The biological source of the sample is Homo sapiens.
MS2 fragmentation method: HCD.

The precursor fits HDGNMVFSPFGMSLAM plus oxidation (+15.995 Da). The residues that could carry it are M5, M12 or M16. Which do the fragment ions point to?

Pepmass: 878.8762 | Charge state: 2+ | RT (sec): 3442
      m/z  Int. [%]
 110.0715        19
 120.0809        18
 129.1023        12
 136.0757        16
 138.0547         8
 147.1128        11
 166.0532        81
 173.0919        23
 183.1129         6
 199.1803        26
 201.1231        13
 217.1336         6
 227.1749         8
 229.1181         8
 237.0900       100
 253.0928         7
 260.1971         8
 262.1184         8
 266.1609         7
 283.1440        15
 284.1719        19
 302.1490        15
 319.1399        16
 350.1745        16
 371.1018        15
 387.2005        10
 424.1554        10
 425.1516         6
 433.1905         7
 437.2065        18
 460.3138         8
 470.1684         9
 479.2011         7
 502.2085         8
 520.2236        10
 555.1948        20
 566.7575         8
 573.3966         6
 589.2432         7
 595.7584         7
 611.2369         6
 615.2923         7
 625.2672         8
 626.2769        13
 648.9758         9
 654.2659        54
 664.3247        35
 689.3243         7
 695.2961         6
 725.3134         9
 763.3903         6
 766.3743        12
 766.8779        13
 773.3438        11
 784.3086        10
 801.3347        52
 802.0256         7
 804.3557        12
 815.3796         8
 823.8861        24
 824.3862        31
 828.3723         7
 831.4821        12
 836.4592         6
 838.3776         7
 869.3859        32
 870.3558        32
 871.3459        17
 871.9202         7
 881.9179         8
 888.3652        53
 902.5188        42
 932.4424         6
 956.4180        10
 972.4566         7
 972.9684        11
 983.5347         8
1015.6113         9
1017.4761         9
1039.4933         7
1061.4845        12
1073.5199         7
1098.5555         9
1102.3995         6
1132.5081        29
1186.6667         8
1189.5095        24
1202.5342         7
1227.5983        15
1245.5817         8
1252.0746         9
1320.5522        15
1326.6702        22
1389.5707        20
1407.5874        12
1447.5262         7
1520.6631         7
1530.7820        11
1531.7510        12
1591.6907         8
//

Placement on M16 fits y1 at 166.0532, y2 at 237.0900 and y4 at 437.2065; placement on M12 does not. A fit to y1 at 166.0532, y2 at 237.0900 and b6 at 654.2659 is obtained with M16 and not with M5. Modified at M16: HDGNMVFSPFGMSLAM(+15.99).

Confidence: confident
Marked peaks: imm H (110.07), imm F (120.08), y1 (166.05), y2-64 (173.09), int SL-18 (183.11), int SL (201.12), y2 (237.09), b2 (253.09), int PFG (302.15), y3 (350.17), b4 (424.16), int PFGM (433.19), y4 (437.21), int PFGMS (520.22), b5 (555.19), y6 (625.27), b6 (654.27), a7 (773.34), b7-17 (784.31), b7 (801.33), y8 (869.39), p-17^2+ (870.36), b8-17 (871.35), b8 (888.37), y9 (956.42), y10-64 (1039.49), b11 (1189.51), b12 (1320.55), b13-18 (1389.57), b13 (1407.59), b14 (1520.66), b15 (1591.69)